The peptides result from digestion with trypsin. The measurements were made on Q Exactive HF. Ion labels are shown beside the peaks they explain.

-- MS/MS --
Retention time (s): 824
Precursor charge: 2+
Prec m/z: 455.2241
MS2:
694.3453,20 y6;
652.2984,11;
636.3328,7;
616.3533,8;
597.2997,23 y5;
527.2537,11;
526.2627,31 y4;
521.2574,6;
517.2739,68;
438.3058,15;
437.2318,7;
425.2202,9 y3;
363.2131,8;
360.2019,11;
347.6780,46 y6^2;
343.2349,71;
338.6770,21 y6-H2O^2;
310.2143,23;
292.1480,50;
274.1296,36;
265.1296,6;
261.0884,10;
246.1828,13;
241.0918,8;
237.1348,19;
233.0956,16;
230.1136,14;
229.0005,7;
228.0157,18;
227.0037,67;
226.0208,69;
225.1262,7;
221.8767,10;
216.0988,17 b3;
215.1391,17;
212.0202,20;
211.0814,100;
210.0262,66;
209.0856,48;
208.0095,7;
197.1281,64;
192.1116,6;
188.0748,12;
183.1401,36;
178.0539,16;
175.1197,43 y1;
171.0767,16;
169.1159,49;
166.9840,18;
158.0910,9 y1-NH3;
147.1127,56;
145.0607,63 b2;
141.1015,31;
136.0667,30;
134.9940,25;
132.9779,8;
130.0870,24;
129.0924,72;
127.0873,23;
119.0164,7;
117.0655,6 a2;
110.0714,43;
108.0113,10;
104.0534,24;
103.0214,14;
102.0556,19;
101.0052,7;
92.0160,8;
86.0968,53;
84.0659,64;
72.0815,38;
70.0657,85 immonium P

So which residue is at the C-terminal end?
Arginine, i.e. R.

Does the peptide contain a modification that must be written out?
No, there is none to report.

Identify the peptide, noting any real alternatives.
SGAPATSYR (almost certain, 99%)